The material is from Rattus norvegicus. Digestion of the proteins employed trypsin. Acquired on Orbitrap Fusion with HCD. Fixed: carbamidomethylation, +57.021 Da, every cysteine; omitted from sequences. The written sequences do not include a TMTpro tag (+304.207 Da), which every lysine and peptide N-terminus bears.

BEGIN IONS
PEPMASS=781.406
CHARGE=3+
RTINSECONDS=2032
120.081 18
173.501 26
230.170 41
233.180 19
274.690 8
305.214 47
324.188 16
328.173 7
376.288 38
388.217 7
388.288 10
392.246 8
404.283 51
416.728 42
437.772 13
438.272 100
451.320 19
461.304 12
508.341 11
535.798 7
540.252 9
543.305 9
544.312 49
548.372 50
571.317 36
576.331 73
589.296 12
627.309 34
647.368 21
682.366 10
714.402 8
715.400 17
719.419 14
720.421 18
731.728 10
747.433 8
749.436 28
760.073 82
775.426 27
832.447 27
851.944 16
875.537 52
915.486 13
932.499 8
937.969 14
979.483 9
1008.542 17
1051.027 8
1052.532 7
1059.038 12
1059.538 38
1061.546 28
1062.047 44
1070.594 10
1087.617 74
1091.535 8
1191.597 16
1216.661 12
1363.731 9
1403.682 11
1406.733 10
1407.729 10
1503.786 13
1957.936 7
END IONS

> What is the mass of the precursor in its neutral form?
A neutral mass of 2341.196 Da follows from (m/z − 1.00728) × 3.

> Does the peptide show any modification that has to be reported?
Yes, specifically oxidation on M7.

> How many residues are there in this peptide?
Residue count: 17.

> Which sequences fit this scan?
VGDAQGM(ox)FEPDGGGRPK
Conf.: 0.99
Close rivals: nothing close

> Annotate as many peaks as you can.
imm(F) at 120.081, y2^2+ at 274.690, whole tag at 305.214, int GGGR at 328.173, a1 at 376.288, b1 at 404.283, y6^2+ at 438.272, y1 at 451.320, b2 at 461.304, y8-NH3^2+ at 535.798, int PDGGGR at 540.252, y8^2+ at 544.312, y2 at 548.372, b3 at 576.331, b4 at 647.368, y10^2+ at 682.366, a5 at 747.433, p-CH4SO^3+ at 760.073, b5 at 775.426, b6 at 832.447, y6 at 875.537, b7-CH4SO at 915.486, b7 at 979.483, y8-NH3 at 1070.594, y8 at 1087.617, b9-CH4SO at 1191.597, y9 at 1216.661, y10 at 1363.731, b11-CH4SO at 1403.682, y12-CH4SO at 1503.786

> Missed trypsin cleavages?
Zero.